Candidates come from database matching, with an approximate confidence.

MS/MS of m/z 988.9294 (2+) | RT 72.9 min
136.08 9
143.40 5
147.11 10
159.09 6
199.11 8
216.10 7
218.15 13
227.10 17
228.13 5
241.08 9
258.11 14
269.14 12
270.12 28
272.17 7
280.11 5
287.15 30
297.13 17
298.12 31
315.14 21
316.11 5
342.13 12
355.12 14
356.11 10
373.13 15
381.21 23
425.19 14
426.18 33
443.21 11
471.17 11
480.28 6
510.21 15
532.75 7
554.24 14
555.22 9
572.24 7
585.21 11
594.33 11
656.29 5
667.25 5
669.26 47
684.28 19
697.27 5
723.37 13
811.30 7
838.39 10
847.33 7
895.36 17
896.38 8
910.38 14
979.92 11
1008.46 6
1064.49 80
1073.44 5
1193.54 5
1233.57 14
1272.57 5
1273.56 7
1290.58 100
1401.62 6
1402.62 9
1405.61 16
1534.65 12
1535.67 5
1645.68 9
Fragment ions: 136.08 (Imm-Y); 147.11 (y1); 159.09 (Imm-W); 199.11 (int. PE-CO); 218.15 (y2); 227.10 (int. PE); 258.11 (int. QE); 287.15 (a2); 297.13 (b2-H2O); 298.12 (b2-NH3); 315.14 (b2); 342.13 (int. EDP); 355.12 (int. QED-H2O); 373.13 (int. QED); 381.21 (y3); 425.19 (b3-H2O); 426.18 (b3-NH3); 443.21 (b3); 471.17 (int. EDPE); 480.28 (y4); 532.75 (y9++); 554.24 (b4-H2O); 555.22 (b4-NH3); 572.24 (b4); 585.21 (int. PEDEN); 594.33 (y5); 669.26 (b5-H2O); 684.28 (int. PEDENV); 697.27 (int. PEPEDE); 723.37 (y6); 838.39 (y7); 895.36 (b7-H2O); 979.92 (parent-H2O++); 1064.49 (y9); 1193.54 (y10); 1272.57 (y11-H2O); 1273.56 (y11-NH3); 1290.58 (y11); 1405.61 (y12); 1534.65 (y13); 1645.68 (y14-NH3)
Best hit: QWQEDPEPEDENVYAK, probability 99%
Molecular formula: C86H121N21O33 | Calculated monoisotopic mass: 1975.8436 Da | Intensity explained: 79% | Bond coverage: 13 of 15 | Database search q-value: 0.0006 | Source protein: NADH dehydrogenase [ubiquinone] 1 beta subcomplex subunit 11, mitochondrial (Ndufb11, O09111) | Protein positions: 52-67 | Taxon: Mus musculus | Neutral mass: 1975.844 Da | Order not fixed by the main ion series: Q1-W2, P8-E9

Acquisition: Organism of origin: Mus musculus. Recorded for this sample: genotype: wild type. Enzyme: trypsin. Which instrument and fragmentation? Q Exactive Plus and HCD.